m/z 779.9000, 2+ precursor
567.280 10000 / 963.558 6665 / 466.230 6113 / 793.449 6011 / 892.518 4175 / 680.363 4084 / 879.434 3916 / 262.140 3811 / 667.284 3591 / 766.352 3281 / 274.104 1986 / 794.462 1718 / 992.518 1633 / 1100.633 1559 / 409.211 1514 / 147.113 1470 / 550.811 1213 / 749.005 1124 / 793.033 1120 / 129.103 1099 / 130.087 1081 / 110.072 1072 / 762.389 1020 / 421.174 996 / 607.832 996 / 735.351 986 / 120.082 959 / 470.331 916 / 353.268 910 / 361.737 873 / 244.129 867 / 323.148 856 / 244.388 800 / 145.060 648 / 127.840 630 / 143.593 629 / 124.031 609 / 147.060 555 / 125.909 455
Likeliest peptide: SGEANHAVLITGFDK
Confidence: 99%
Alternatives: none
Precursor mass error: +4.3 ppm
Share of listed intensity explained: 83%
Organism: Homo sapiens
Precursor neutral mass: 1557.785 Da
Order taken from the database: S1-G2
Identified fragments: {"147.113": "y_1", "262.140": "y_2", "409.211": "y_3", "466.230": "y_4", "567.280": "y_5", "680.363": "y_6", "793.449": "y_7", "892.518": "y_8", "963.558": "y_9", "550.811": "y_10++", "607.832": "y_11++", "145.060": "b_2", "274.104": "b_3", "667.284": "b_7", "766.352": "b_8", "879.434": "b_9", "992.518": "b_10", "129.103": "y_1-H2O", "130.087": "y_1-NH3", "244.129": "y_2-H2O", "323.148": "internal-ANH", "421.174": "internal-TGFD", "110.072": "imm(H)", "120.082": "imm(F)"}

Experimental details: The origin of the sample is Homo sapiens. Frag. method: HCD.